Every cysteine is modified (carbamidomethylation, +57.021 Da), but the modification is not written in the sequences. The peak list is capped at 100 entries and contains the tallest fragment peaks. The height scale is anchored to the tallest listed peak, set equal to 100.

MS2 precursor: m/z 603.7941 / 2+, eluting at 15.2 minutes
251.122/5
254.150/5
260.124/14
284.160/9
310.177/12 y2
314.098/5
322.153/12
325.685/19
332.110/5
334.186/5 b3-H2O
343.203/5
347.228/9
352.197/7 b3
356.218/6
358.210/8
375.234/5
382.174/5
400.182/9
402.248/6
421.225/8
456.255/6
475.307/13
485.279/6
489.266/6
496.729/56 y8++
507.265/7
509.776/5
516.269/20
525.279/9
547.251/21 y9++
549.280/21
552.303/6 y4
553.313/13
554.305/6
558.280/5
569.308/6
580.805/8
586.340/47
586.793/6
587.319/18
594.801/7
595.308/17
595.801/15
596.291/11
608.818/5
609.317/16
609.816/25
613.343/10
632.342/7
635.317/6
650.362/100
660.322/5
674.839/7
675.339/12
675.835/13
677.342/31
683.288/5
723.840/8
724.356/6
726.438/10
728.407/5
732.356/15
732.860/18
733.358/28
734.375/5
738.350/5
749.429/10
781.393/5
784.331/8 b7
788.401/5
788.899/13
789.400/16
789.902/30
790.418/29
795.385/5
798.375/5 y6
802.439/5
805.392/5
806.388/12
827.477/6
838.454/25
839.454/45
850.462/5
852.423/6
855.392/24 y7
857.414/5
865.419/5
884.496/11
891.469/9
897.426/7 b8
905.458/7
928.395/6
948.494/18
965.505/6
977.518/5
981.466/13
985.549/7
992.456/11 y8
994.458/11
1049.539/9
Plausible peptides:
- ITHGMDELYK, probability 90%
Modified residues: none
Molecular formula: C53H83N13O17S
Calculated mass: 1205.5751 Da
Precursor mass error: -1.2 ppm
Explained intensity: 13%
From protein: Green fluorescent protein (GFP, P42212)
Taxon: Aequorea victoria
Neutral mass: 1205.574 Da
Termini: one end was not made by the enzyme
Residues whose order the peaks leave open: M5-D6, Y9-K10

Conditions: The sample is from Myxococcus xanthus DK 1622. Experimental condition: strain: DK1622 background; material: cells. Protease used: trypsin. Fragment spectra were generated by HCD and measured on Orbitrap Exploris 480.